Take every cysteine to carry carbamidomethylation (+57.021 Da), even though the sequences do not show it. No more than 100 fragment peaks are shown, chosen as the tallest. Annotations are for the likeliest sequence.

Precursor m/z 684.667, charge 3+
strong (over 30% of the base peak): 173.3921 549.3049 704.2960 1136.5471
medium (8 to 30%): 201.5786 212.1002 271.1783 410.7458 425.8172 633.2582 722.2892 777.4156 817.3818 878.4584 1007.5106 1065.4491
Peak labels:
y5: 549.3049
b6: 633.2582
b7: 704.2960
y7: 777.4156
b8: 817.3818
y8: 878.4584
y9: 1007.5106
y10: 1136.5471
Best hit: ADM(+15.99)DALALVEETDLPFASK, 90%
Modified residues: oxidation on M3
Elemental formula: C89H142N20O33S
Calculated mass: 2050.9769 Da
Explained intensity: 54%
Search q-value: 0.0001
Source protein: Putative hydrolase YxeP (yxeP, A0A0D8FXT0)
Protein's organism: Ferrimicrobium acidiphilum
Precursor neutral mass: 2050.979 Da

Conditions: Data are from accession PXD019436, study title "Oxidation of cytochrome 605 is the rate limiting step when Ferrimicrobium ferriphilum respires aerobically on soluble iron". The material is from Ferrimicrobium acidiphilum DSM 19497. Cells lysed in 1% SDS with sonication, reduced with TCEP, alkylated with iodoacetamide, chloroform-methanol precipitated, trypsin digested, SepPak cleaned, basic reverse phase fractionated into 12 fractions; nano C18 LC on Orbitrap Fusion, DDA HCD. Sample details: run type: fraction series; strain: DSM 19497; material: cells; fraction: basic reverse phase fraction 08. Protein digestion was performed with trypsin. Spectra were acquired by HCD fragmentation; the instrument was Orbitrap Fusion.